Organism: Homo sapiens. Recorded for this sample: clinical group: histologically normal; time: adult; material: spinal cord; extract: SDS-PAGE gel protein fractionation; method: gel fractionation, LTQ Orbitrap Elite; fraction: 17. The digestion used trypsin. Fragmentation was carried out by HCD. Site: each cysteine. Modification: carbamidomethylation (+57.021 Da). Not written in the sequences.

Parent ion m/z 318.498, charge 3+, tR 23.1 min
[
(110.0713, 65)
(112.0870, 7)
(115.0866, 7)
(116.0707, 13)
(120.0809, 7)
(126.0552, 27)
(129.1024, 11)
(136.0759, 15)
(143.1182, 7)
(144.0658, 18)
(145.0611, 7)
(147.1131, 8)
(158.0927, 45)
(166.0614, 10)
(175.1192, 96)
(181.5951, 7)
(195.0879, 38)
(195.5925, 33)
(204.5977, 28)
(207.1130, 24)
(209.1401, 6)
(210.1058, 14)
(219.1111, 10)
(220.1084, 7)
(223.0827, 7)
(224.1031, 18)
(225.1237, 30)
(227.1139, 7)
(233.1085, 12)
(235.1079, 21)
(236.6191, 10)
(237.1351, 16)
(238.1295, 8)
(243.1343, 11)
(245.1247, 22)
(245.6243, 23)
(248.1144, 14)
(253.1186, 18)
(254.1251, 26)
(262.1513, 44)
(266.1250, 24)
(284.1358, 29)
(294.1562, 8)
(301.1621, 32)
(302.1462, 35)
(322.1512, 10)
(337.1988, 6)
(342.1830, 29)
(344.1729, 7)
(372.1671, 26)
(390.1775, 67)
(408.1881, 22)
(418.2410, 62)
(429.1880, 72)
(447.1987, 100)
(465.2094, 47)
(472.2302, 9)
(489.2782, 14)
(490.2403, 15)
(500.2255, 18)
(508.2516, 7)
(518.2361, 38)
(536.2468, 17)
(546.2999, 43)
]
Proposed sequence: [+42.0106]-EVHGAVGSR
P(correct): 99%
Lower-ranked matches: none
Modifications: acetylation on the N-terminus | Calculated mass: 952.4726 Da | Matched intensity: 67% | Cleavages seen: 6 of 8 | Order taken from the database: E1-V2, V6-G7
Labelled peaks:
- y1, 175.1192
- y2, 262.1513
- y4, 418.2410
- y5, 489.2782
- y6, 546.2999
- y7(2+), 342.1830
- b3, 408.1881
- b3(2+), 204.5977
- b4, 465.2094
- b4(2+), 233.1085
- b5, 536.2468
- y1-NH3, 158.0927
- y2-NH3, 245.1247
- y3-H2O, 301.1621
- y3-NH3, 302.1462
- b2-H2O, 253.1186
- b3-H2O, 390.1775
- b3-H2O(2+), 195.5925
- b4-H2O, 447.1987
- b4-H2O(2+), 224.1031
- b5-H2O, 518.2361
- a1, 144.0658
- a2, 243.1343
- a5, 508.2516
- GS internal, 145.0611
- HG internal, 195.0879
- VH-CO internal, 209.1401
- VH internal, 237.1351
- HGA internal, 266.1250
- VHG internal, 294.1562
- H immonium, 110.0713
- R-NH3 immonium, 112.0870